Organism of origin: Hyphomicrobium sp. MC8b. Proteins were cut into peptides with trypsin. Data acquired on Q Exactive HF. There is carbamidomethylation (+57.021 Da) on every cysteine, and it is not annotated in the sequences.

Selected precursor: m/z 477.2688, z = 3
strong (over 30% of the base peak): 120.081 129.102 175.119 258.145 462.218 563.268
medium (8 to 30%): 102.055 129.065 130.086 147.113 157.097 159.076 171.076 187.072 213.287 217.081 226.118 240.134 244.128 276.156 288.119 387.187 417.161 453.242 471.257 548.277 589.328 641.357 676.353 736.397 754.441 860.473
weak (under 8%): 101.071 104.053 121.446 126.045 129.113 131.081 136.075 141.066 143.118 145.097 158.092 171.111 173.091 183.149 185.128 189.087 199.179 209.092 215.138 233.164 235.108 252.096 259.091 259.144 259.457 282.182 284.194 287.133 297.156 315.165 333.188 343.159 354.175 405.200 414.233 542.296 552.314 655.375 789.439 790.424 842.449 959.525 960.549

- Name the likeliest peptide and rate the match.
  VGADKVALITGEEK [99%]

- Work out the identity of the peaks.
    101.071 int(GA-CO)
  102.055 immonium E
  129.065 int(GA)
  129.102 a2
  130.086 y1-NH3
  131.081 int(TG-CO)
  141.066 int(TG-H2O)
  143.118 int(VA-CO)
  147.113 y1
  157.097 b2
  159.076 int(TG)
  171.111 int(VA)
  185.128 int(AL)
  187.072 int(AD)
  215.138 int(IT)
  244.128 int(DK)
  258.145 y2-H2O
  259.091 int(EE)
  276.156 y2
  288.119 int(TGE)
  315.165 a4
  343.159 b4
  387.187 y3-H2O
  405.200 y3
  414.233 int(ADKV)
  417.161 int(TGEE)
  453.242 b5-H2O
  462.218 y4
  471.257 b5
  552.314 b6-H2O
  563.268 y5
  641.357 b7
  676.353 y6
  754.441 b8
  789.439 y7
  842.449 y8-H2O
  860.473 y8
  959.525 y9